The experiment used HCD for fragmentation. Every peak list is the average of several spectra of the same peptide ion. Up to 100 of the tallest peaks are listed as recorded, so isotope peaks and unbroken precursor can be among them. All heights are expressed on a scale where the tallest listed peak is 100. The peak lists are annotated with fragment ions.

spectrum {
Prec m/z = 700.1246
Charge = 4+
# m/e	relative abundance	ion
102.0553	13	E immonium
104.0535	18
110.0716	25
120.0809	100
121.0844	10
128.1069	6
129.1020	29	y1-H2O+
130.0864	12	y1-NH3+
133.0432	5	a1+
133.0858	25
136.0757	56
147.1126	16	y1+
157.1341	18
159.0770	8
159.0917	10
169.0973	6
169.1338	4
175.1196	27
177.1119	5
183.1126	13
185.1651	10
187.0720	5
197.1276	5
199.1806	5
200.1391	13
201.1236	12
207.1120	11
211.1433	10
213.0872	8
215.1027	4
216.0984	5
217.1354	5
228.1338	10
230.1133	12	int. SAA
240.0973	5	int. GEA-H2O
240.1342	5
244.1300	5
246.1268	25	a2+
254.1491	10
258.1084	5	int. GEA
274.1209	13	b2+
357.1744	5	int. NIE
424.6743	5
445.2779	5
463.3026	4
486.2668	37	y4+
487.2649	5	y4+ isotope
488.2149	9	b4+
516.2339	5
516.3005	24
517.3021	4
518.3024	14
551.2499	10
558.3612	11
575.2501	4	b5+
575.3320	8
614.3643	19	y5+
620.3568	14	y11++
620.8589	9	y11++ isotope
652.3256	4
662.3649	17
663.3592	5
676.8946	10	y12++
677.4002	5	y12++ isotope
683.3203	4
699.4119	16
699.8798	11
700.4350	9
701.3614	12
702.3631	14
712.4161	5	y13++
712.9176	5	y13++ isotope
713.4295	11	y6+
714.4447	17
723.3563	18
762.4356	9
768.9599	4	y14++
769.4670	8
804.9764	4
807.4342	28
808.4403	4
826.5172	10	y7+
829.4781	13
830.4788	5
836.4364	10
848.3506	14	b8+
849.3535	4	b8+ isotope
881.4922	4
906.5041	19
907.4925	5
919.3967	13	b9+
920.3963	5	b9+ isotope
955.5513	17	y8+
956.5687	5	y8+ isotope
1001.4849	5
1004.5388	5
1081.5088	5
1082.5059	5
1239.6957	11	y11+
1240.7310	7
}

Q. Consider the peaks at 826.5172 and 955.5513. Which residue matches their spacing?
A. Delta = 129.0341; match: glutamate (E) (residue mass 129.0426).

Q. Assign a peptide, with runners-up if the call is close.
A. {"C(cam)IVDSSGEALSAALAIGNIELVKPNQK": 0.99}

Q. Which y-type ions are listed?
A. y1, y4, y5, y6, y7, y8, y11, y12, y13 and y14.

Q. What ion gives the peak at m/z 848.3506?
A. The identity of the m/z 848.3506 peak is b8+: the first 8 residues (CIVDSSGE), charge 1+.